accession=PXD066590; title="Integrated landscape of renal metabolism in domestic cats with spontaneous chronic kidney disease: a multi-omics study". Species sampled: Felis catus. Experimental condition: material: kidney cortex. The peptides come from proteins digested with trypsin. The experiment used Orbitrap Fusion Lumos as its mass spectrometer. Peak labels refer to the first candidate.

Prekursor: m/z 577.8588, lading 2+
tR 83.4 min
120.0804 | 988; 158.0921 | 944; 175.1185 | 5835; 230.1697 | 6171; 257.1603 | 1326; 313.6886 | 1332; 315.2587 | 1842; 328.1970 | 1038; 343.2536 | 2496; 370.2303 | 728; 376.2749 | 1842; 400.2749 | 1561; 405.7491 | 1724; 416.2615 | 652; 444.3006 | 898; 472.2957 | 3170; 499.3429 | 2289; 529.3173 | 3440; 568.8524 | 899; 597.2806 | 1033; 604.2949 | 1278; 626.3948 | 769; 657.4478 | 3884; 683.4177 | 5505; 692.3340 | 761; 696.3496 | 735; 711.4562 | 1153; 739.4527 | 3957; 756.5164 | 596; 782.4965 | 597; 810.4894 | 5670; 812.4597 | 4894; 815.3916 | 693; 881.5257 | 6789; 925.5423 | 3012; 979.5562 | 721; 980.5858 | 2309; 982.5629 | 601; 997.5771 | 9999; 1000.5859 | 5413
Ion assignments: 881.5257: b7+, 230.1697: cleaved tag, 175.1185: y1+, 810.4894: b6+, 683.4177: y7+, 812.4597: y8+, 739.4527: b5+, 529.3173: b3+, 472.2957: b2+, 343.2536: b1+, 980.5858: b8+, 315.2587: a1+, 257.1603: y2-NH3+, 711.4562: a5+, 328.1970: y3-NH3+, 158.0921: y1-NH3+, 568.8524: precursor-H2O++, 444.3006: a2+, 626.3948: y6+, 416.2615: y4+, 782.4965: a6+
Top candidate: (tmt)-LEGPLAAVR (confidence 0.99)
Mods: a TMT 6/10/11-plex tag on the N-terminus; Formula: C49[13C]4H92N13[15N]O14; Calculated mass: 1153.7022 Da; Precursor mass error: +0.7 ppm; Intensity explained: 61%; Precursor neutral mass: 1153.703 Da; Order taken from the database: P4-L5